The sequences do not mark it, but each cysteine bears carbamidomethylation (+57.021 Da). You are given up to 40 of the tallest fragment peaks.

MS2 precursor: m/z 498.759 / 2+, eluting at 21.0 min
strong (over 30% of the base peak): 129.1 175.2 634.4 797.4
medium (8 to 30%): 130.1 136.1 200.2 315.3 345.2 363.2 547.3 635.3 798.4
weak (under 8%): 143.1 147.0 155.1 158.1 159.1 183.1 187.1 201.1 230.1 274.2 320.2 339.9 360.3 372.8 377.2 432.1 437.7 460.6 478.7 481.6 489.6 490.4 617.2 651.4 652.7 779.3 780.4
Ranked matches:
  AKYSGLSDR (confidence 99%)
Modifications: none | Molecular formula: C42H69N13O15 | Monoisotopic mass: 995.5036 Da | Cleavages seen: 5 of 8 | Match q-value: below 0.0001 | Protein's organism: Mycolicibacterium smegmatis | Precursor neutral mass: 995.503 Da | Order not shown by the fragments: A1-K2, G5-L6, S7-D8
Labelled peaks: {"136.1": "Y immonium", "158.1": "y1-NH3", "175.2": "y1", "183.1": "b2-NH3", "200.2": "b2", "274.2": "y5++", "345.2": "b3-H2O", "360.3": "y3-NH3", "363.2": "b3", "377.2": "y3", "547.3": "y5", "634.4": "y6", "635.3": "y6 isotope", "797.4": "y7", "798.4": "y7 isotope"}

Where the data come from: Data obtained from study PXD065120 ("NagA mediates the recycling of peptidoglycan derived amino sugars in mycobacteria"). The sample is from Mycolicibacterium smegmatis. The sample: material: whole cells; medium: Middlebrook 7H9; time: mid-exponential phase (OD600 0.8); genotype: wild type. Proteolysis: trypsin. Instrument = Orbitrap Fusion. Fragment m/z values are accurate only to about 0.5.